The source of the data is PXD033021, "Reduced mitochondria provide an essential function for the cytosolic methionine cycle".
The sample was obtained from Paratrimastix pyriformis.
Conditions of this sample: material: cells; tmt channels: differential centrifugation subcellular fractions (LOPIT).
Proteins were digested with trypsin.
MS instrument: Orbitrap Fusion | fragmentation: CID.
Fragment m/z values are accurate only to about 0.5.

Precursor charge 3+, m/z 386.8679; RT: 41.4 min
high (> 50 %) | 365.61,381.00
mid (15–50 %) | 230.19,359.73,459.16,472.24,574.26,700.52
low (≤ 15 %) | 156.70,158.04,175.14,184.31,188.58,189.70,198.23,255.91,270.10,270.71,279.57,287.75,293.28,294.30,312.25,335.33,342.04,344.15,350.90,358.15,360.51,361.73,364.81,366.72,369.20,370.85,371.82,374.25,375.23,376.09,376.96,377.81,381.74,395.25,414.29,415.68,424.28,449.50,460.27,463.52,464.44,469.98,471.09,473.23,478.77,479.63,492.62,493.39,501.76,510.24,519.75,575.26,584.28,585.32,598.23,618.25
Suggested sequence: [TMT6plex]-GANLDM[Oxidation]HR (0.99)
PTMs: a TMT 6/10/11-plex tag on the N-terminus and oxidation on M6; Calculated monoisotopic mass: 1157.5814 Da; Explained intensity: 45%; Bond coverage: 6 of 7; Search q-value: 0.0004; Measured neutral mass: 1157.582 Da
Fragment annotation:
m/z 175.14: y1
m/z 312.25: y2
m/z 459.16: y3
m/z 574.26: y4
m/z 287.75: y4^2
m/z 344.15: y5^2
m/z 358.15: b2
m/z 472.24: b3
m/z 585.32: b4
m/z 700.52: b5
m/z 230.19: y3^2 or y5^3
m/z 381.00: parent-H2O^3
m/z 460.27: y3+i
m/z 473.23: b3+i
m/z 575.26: y4+i